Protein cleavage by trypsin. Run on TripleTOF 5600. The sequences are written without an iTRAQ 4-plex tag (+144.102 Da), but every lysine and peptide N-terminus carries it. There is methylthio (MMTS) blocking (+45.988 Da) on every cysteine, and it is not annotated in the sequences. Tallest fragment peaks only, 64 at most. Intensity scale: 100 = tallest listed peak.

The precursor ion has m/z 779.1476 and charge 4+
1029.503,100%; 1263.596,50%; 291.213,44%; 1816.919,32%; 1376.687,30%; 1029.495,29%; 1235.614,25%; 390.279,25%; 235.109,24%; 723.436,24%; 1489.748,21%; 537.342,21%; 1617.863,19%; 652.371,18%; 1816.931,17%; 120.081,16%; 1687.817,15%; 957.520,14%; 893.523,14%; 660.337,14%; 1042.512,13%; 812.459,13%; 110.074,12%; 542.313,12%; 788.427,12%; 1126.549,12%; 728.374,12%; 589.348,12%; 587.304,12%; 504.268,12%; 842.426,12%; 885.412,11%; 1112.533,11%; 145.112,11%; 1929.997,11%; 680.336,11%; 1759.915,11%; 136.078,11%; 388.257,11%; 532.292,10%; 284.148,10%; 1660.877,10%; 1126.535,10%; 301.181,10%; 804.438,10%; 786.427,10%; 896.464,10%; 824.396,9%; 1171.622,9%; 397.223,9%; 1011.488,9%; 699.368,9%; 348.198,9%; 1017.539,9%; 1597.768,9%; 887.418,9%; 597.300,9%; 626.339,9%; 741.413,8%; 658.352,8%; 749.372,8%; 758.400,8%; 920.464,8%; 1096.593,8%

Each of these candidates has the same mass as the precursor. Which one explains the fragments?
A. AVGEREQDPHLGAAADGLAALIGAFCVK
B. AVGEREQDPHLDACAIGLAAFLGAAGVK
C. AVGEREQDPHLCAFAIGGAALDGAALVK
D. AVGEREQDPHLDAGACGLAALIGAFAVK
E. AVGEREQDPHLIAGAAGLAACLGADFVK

AVGEREQDPHLIAGAAGLAACLGADFVK, listed as E. Matching the b and y ions to the spectrum gives 7 for A, 8 for B, 7 for C, 7 for D and 16 for E.

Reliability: 99%
Peaks accounted for:
ion	m/z
H immonium	110.07
F immonium	120.08
y1	291.21
int. PHL	348.20
y2	390.28
y3	537.34
b16+++	587.30
y4	652.37
b11-NH3++	680.34
b6	786.43
y7	893.52
b7-H2O	896.46
b8-H2O	1011.49
b8	1029.50
y8	1042.51
b9	1126.55
a10	1235.61
b10	1263.60
b11	1376.69
b12	1489.75
b14	1617.86
b16	1759.92
b17	1816.93
b18	1930.00